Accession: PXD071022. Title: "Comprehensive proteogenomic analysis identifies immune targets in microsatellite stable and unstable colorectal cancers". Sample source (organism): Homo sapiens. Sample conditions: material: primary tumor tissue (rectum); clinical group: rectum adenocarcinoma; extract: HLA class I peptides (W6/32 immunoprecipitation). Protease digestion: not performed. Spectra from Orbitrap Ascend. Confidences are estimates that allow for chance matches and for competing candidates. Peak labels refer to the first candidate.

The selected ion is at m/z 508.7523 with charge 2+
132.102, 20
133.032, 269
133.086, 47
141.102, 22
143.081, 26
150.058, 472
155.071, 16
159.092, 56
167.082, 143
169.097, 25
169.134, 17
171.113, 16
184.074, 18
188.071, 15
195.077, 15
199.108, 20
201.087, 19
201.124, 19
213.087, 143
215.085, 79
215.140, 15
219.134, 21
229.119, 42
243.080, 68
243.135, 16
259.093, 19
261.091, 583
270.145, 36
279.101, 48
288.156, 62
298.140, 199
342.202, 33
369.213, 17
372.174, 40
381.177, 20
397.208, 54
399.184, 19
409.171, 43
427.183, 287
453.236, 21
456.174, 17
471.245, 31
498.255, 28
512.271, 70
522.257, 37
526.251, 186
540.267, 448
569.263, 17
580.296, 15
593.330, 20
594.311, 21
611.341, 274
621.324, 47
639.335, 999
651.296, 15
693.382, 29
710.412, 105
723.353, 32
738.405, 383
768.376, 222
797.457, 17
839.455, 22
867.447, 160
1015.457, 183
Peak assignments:
  150.058 y1 +M
  279.101 y2 +E
  397.208 b4
  526.251 b5 +E
  639.335 b6 +L
  738.405 b7 +V
  867.447 b8 +E
  261.091 y2-H2O
  621.324 b6-H2O
  169.134 a2
  369.213 a4
  498.255 a5
  611.341 a6
  710.412 a7
  839.455 a8
  141.102 internal PA-CO
  169.097 internal PA
  201.087 internal AE
  201.124 internal VE-CO
  215.140 internal EL-CO
  229.119 internal VE
  243.135 internal EL
  259.093 internal EE
  298.140 internal PAE
  342.202 internal ELV
  372.174 internal EEL
  427.183 internal PAEE
  471.245 internal EELV
  540.267 internal PAEEL
Likeliest peptide: VPAEELVEM (prob. 99%)
Chemical formula: C44H73N9O16S
Theoretical neutral mass: 1015.4896 Da
Error: +0.4 ppm
Share of listed intensity explained: 71%
Bonds covered: 5 of 8
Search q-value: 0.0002
From protein: A-kinase anchor protein 12 (AKAP12, Q02952)
Residues: 442-450
Organism: Homo sapiens
Stretches of unproven order: V1-E4